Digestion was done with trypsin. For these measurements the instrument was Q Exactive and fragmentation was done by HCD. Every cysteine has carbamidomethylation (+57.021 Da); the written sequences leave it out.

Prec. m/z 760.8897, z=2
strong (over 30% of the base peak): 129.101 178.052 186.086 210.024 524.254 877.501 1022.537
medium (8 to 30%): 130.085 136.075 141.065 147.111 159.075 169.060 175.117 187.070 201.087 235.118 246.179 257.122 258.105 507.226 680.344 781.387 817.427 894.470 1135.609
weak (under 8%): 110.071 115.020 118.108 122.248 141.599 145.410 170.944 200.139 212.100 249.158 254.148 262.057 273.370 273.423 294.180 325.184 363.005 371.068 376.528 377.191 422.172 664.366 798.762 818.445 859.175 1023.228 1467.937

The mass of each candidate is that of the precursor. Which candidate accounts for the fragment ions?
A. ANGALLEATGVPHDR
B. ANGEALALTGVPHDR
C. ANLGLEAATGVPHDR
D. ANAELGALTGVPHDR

D (ANAELGALTGVPHDR). In terms of matched b and y ions, the counts are 5 for A, 6 for B, 5 for C and 9 for D.

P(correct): 99%
Matched peaks:
- immonium H, 110.071
- b2-NH3, 169.060
- y1, 175.117
- b2, 186.086
- int(GVP), 254.148
- b3, 257.122
- y4-NH3, 507.226
- y4, 524.254
- y6, 680.344
- y7, 781.387
- y8, 894.470
- y10, 1022.537
- y11, 1135.609